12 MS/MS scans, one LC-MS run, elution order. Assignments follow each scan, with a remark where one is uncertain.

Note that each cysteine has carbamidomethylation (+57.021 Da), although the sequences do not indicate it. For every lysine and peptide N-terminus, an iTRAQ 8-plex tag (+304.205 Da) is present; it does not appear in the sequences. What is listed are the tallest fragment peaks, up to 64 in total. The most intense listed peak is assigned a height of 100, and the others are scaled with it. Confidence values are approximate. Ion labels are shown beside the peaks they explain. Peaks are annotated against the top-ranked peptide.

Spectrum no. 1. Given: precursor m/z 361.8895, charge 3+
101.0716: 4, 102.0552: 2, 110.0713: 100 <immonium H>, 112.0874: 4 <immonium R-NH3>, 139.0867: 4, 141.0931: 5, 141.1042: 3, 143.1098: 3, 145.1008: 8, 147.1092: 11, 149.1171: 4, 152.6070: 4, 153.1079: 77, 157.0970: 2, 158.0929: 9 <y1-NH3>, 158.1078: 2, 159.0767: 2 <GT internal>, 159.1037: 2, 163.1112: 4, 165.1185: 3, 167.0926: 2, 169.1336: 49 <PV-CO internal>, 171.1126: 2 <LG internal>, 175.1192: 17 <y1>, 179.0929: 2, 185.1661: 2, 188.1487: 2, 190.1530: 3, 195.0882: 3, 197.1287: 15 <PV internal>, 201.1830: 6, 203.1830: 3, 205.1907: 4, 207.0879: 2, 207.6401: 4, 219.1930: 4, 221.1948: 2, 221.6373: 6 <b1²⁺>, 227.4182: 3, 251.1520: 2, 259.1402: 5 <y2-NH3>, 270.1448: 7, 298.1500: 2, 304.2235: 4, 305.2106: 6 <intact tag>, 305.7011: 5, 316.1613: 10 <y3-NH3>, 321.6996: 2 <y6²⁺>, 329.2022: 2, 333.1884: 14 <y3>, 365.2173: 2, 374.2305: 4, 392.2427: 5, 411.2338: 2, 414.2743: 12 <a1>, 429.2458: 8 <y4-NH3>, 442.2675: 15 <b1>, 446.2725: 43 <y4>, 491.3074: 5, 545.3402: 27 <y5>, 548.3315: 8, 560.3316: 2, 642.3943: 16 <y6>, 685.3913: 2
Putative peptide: HPVLGTR
How sure: likely, 80%
Also possible: something unlisted (long shot, 20%)

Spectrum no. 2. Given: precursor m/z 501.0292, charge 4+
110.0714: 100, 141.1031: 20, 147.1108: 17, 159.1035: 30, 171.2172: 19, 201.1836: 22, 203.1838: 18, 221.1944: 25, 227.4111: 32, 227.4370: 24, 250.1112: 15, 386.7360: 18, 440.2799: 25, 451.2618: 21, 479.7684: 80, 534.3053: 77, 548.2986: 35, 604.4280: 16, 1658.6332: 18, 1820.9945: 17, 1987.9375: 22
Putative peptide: none found

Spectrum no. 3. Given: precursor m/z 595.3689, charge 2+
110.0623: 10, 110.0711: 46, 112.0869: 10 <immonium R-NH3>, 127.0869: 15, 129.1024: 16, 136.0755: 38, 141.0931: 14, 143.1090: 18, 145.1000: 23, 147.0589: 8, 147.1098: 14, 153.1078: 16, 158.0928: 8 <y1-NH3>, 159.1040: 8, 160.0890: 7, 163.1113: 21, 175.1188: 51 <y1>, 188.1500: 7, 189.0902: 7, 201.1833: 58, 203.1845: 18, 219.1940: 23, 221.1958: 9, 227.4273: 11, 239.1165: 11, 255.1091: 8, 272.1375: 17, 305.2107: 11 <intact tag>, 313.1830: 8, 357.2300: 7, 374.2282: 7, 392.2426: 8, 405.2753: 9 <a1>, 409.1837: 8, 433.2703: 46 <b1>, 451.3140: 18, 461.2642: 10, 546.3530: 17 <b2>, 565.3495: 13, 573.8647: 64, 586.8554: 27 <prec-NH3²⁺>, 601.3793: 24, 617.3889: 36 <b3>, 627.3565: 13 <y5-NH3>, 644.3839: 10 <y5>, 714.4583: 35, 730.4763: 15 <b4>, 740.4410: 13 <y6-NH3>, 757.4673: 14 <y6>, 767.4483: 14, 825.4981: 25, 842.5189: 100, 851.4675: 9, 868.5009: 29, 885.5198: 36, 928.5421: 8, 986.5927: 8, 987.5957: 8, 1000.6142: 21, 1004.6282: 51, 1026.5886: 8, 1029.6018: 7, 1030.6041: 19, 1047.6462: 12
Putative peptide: QLALERR
How sure: likely, 70%
Also possible: something unlisted (long shot, 30%)

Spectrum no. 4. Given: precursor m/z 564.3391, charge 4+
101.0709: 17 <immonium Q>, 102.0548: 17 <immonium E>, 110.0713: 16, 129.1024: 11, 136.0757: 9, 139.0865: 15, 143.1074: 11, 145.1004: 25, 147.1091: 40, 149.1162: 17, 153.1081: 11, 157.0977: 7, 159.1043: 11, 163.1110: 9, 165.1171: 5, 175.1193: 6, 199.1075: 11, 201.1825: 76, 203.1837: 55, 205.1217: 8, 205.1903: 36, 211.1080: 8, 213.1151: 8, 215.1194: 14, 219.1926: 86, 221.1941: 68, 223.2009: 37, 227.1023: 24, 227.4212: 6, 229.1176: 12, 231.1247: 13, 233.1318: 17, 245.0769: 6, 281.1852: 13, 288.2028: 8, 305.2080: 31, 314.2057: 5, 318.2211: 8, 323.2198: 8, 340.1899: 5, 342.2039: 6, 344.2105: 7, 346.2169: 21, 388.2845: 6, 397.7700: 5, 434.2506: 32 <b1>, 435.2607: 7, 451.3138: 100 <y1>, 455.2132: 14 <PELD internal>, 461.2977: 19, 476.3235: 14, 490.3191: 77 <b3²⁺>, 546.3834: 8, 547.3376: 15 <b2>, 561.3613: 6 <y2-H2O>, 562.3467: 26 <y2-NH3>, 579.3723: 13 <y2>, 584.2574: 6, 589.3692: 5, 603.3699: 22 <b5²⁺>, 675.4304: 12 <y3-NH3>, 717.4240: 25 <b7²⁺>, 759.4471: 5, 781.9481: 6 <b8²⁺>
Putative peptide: ELKPELDELQK
How sure: near certain, 99%
Modifications: only the fixed ones
Calculated monoisotopic mass: 2253.3348 Da

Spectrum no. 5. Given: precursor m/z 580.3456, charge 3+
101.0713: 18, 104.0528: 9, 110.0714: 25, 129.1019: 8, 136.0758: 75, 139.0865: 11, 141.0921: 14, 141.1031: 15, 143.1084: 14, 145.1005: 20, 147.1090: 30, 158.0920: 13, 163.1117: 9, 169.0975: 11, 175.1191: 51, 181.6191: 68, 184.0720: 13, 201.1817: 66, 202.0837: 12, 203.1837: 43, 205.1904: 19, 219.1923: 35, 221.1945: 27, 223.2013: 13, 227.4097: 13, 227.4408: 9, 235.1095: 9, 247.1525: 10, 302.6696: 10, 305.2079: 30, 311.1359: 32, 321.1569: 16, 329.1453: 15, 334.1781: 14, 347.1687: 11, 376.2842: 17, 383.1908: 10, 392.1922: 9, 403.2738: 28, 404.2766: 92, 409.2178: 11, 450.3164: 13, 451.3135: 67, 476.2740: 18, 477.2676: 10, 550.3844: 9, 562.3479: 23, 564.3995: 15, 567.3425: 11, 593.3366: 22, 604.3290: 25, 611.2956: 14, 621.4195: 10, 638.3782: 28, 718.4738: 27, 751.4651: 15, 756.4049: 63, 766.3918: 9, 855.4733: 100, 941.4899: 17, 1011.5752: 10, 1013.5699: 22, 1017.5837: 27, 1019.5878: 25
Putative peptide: no reliable match
A peptide near this m/z would explain some peaks: VYALAYR [z=2] - y1 175.1191, y3 409.2178, b2 567.3425, y5 593.3366, b3 638.3782, b4 751.4651, y6 756.4049

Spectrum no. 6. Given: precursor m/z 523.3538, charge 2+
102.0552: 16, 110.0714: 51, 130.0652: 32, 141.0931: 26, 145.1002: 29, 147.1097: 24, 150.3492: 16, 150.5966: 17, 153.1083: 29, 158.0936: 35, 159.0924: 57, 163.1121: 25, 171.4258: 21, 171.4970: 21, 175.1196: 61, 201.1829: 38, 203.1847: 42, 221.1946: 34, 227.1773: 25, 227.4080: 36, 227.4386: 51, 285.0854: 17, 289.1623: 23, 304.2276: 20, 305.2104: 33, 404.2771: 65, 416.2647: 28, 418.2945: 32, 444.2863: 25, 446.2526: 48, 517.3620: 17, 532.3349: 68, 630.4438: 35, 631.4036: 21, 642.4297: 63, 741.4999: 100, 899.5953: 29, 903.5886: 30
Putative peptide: not identified

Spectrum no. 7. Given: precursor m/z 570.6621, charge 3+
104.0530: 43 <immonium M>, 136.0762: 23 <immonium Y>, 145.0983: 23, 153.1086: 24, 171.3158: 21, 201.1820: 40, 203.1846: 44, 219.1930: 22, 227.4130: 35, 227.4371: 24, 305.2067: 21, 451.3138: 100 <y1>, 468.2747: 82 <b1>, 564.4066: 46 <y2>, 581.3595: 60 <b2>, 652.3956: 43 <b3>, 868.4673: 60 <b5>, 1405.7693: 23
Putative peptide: YIATDFMLK
How sure: very likely, 95%
Modifications: only the fixed ones
Calculated monoisotopic mass: 1708.9683 Da

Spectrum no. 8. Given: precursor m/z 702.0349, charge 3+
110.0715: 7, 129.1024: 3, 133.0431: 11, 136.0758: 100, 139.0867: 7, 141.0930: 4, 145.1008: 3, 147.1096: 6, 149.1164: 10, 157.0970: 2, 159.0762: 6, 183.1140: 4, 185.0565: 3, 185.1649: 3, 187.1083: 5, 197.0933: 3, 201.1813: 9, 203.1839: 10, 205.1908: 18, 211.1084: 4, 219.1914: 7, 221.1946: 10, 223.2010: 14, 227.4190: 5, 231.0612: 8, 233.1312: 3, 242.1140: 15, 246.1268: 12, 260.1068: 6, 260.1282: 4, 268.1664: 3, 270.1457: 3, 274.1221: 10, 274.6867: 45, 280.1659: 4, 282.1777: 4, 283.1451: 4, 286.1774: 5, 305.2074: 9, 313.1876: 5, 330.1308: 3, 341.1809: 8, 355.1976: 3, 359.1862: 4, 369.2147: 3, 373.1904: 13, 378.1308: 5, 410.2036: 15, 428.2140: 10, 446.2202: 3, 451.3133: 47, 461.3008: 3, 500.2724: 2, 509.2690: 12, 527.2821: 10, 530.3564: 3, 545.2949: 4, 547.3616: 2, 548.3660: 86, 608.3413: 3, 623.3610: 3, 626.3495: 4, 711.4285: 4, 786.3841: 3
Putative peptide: no peptide assigned

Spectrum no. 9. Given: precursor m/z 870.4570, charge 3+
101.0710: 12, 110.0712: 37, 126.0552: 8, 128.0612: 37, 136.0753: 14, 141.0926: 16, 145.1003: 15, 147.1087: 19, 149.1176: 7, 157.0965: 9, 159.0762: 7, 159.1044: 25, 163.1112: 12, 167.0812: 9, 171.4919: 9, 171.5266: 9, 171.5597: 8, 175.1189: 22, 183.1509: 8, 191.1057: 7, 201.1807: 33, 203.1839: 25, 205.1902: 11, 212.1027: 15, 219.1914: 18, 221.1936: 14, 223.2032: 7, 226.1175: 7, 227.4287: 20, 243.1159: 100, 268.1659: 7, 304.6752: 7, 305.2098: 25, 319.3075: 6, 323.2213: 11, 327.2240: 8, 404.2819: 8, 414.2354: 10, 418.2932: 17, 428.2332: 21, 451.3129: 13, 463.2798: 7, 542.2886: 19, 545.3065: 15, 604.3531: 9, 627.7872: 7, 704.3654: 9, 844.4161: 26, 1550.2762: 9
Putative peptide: no peptide assigned

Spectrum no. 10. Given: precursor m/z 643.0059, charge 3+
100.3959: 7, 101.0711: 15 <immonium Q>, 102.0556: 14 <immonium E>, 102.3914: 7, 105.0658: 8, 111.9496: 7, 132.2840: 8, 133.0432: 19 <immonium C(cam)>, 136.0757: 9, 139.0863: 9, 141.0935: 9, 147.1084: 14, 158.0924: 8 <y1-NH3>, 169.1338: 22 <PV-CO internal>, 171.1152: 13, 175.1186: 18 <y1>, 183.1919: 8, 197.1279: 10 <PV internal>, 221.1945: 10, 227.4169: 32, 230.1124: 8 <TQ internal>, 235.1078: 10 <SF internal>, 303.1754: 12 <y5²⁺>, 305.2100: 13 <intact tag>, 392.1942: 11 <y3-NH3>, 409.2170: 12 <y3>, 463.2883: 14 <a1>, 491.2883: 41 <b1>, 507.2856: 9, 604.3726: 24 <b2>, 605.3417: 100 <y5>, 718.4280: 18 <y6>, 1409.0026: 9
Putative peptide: WLSCETQLPVSFR
How sure: very likely, 90%
Modifications: only the fixed ones
Calculated monoisotopic mass: 1925.9976 Da

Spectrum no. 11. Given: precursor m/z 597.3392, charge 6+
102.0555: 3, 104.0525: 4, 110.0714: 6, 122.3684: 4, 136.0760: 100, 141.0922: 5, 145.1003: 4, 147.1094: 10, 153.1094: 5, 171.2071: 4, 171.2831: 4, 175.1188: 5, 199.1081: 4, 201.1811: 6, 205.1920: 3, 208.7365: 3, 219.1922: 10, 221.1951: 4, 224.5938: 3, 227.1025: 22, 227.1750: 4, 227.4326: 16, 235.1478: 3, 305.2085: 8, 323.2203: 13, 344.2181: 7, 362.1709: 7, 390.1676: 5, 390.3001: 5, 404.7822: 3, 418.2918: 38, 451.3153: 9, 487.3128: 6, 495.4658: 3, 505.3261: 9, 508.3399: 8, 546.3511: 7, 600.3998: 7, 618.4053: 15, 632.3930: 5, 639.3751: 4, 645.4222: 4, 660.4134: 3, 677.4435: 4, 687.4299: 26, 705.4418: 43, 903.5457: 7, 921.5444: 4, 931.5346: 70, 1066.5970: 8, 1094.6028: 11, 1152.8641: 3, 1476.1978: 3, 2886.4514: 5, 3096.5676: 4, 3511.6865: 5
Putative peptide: no peptide assigned

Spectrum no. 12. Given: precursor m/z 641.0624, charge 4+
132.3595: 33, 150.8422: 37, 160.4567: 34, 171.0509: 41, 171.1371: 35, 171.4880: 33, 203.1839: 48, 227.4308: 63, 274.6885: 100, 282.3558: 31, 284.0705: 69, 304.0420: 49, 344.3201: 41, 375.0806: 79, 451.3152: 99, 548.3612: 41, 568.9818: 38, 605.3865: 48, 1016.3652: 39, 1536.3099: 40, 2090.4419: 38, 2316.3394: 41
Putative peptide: not identified

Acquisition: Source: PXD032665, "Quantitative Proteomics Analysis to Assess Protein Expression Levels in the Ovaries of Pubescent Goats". Sample origin: Capra hircus. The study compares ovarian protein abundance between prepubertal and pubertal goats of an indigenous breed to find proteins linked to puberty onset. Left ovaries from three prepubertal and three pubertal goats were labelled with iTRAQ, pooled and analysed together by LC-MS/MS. Experimental condition: strain: Anhui white goat; material: ovary; itraq mix: prepubertal and pubertal ovaries. Proteins were digested with trypsin. Tandem mass spectra were obtained on Q Exactive HF.